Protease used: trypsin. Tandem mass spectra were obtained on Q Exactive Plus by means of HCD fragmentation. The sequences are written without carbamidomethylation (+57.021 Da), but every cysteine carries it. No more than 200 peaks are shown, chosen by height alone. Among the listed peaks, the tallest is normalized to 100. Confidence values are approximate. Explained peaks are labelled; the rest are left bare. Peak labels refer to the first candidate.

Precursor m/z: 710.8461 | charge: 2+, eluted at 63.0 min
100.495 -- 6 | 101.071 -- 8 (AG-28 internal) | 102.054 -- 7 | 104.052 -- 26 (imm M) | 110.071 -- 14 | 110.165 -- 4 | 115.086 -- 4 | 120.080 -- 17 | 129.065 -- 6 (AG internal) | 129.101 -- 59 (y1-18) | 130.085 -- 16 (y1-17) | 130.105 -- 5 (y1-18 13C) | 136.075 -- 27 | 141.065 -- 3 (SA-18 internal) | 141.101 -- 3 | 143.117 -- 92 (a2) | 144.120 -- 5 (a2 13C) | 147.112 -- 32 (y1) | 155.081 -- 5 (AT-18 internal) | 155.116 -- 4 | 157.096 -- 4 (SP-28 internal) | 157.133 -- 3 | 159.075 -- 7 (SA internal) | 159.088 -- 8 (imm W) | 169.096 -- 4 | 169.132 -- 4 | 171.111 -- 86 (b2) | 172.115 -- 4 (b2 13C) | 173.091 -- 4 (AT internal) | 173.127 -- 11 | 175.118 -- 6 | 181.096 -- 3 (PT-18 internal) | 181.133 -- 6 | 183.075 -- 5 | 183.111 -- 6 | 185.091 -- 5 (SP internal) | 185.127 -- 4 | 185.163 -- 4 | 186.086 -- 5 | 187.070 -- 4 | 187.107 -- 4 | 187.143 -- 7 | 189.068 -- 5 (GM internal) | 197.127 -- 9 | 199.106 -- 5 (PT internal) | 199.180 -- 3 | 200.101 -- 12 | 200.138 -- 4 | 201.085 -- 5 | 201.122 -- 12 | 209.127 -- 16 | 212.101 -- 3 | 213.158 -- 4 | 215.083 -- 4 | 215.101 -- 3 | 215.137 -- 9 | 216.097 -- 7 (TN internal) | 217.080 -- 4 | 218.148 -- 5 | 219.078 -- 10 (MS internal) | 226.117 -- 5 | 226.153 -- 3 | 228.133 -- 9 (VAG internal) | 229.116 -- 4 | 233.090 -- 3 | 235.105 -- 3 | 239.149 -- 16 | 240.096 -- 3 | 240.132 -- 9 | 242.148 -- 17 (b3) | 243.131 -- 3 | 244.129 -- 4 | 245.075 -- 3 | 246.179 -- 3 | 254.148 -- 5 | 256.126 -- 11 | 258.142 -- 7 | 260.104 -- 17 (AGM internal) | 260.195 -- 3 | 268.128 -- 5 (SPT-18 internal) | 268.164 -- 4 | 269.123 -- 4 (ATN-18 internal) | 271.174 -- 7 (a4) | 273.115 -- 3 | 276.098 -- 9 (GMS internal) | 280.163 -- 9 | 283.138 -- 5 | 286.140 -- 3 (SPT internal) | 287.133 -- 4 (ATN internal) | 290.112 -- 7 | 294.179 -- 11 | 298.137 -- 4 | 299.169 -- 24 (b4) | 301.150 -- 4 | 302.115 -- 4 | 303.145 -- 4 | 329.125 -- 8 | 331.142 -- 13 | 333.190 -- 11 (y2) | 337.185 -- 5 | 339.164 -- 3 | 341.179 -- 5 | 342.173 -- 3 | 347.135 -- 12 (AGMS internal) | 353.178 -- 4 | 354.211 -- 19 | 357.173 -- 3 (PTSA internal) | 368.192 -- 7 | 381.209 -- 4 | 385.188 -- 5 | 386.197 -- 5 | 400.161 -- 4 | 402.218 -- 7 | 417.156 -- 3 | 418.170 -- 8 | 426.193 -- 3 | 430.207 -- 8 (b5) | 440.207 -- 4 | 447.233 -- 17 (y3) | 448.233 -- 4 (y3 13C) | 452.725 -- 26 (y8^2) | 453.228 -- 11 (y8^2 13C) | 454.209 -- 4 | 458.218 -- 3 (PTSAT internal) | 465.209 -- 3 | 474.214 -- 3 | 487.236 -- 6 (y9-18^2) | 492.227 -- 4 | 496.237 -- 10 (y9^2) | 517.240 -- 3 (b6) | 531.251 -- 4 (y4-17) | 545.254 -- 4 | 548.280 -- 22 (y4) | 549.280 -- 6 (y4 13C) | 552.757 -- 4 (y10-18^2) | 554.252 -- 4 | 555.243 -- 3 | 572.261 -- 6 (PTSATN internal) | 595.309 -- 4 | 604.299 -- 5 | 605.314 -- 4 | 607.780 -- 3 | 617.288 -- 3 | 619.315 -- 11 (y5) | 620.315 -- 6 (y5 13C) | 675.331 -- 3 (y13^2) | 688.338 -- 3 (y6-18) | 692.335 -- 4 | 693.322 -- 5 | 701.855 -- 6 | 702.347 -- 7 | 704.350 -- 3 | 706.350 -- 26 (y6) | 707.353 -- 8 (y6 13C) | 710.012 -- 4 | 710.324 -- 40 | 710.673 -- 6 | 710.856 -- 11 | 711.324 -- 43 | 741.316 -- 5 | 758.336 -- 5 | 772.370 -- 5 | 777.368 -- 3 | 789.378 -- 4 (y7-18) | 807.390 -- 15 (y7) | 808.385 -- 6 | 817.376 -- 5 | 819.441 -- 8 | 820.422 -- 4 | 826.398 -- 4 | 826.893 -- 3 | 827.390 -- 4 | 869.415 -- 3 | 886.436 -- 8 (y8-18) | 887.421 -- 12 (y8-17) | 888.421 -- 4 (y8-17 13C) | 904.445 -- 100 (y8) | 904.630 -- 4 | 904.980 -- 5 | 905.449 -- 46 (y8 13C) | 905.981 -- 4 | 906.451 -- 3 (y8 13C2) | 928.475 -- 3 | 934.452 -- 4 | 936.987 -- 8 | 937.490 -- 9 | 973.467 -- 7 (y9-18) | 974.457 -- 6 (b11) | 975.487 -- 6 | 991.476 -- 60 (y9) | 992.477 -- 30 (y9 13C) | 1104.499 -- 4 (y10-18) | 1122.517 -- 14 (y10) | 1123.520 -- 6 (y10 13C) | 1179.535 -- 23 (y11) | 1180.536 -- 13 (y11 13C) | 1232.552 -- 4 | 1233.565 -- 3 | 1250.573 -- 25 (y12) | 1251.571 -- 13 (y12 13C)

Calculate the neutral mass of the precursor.
1419.678 Da [(m/z − 1.00728) × 2].

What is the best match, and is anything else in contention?
AVAGMSPTSATNWK
Match confidence: 99%

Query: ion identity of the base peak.
m/z 904.445 corresponds to y8, i.e. the last 8 residues (PTSATNWK), charge 1+.

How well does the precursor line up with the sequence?
m/z (calc) = 710.8481; error = -2.8 ppm.